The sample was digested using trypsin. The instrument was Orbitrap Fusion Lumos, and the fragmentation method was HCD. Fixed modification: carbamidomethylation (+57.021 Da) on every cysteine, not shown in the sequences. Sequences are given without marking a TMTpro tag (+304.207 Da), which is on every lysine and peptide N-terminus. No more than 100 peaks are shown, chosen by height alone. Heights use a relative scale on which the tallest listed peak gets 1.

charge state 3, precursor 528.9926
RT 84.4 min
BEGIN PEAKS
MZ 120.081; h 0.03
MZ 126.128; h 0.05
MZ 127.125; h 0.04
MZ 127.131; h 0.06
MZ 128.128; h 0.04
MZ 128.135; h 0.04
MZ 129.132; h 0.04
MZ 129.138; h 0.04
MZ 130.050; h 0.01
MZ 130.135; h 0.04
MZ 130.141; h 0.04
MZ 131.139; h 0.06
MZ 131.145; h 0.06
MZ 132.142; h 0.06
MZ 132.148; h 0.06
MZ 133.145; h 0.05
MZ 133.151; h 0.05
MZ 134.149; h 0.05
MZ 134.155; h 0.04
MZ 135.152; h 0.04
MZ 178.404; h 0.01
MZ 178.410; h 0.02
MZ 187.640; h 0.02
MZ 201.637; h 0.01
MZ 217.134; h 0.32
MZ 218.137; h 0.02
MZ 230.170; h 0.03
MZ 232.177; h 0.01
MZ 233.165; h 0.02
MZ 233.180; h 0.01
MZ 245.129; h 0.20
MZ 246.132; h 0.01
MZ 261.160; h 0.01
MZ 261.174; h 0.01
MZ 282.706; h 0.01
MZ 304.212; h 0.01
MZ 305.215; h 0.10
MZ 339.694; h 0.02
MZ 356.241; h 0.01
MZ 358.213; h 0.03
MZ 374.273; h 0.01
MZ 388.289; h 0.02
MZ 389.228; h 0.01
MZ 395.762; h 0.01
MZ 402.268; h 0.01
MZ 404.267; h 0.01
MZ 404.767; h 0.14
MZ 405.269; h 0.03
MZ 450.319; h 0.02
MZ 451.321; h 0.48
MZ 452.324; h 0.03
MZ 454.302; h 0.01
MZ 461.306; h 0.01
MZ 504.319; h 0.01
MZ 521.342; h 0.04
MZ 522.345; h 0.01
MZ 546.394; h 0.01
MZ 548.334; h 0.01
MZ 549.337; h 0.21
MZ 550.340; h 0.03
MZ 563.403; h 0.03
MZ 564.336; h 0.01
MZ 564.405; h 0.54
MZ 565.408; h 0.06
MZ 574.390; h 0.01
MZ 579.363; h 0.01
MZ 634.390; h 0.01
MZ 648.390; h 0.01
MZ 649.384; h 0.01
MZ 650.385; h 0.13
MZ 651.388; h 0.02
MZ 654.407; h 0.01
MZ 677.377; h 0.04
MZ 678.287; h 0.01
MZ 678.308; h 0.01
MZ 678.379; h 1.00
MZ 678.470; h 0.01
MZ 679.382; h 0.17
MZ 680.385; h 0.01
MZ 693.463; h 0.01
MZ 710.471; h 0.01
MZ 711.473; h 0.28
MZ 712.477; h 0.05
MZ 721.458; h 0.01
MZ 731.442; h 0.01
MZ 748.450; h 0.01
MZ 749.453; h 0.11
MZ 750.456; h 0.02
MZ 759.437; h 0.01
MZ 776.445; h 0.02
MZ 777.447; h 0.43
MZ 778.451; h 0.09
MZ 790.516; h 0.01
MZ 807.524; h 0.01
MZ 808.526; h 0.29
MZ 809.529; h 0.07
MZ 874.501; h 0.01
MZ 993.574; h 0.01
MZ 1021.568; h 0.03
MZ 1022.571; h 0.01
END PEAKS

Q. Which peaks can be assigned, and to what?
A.
mz,ion
451.321,y1 +K
564.405,y2 +L
282.706,y2²⁺
711.473,y3 +F
356.241,y3²⁺
808.526,y4 +P
404.767,y4²⁺
454.302,y5²⁺ +V
402.268,b1 +P
549.337,b2 +F
678.379,b3 +E
777.447,b4 +V
874.501,b5 +P
1021.568,b6 +F
546.394,y2-H2O
693.463,y3-H2O
790.516,y4-H2O
759.437,b4-H2O
374.273,a1
521.342,a2
650.385,a3
749.453,a4
993.574,a6
217.134,int PF-CO
233.165,int FL-CO
245.129,int PF
261.160,int FL
358.213,int PFL
120.081,F immonium
305.215,whole tag
126.128,tag reporter
127.125,tag reporter
127.131,tag reporter
128.128,tag reporter
128.135,tag reporter
129.132,tag reporter
129.138,tag reporter
130.135,tag reporter
130.141,tag reporter
131.139,tag reporter
131.145,tag reporter
132.142,tag reporter
132.148,tag reporter
133.145,tag reporter
133.151,tag reporter
134.149,tag reporter
134.155,tag reporter
135.152,tag reporter
218.137,int PF-CO M+1
246.132,int PF M+1
405.269,y4²⁺ M+1
452.324,y1 M+1
522.345,a2 M+1
550.340,b2 M+1
565.408,y2 M+1
651.388,a3 M+1
679.382,b3 M+1
680.385,b3 M+2
712.477,y3 M+1
750.456,a4 M+1
778.451,b4 M+1
809.529,y4 M+1
1022.571,b6 M+1

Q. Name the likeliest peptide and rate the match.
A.
#1 PFEVPFLK: 0.99

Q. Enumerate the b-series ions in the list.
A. b1, b2, b3, b4, b5 and b6.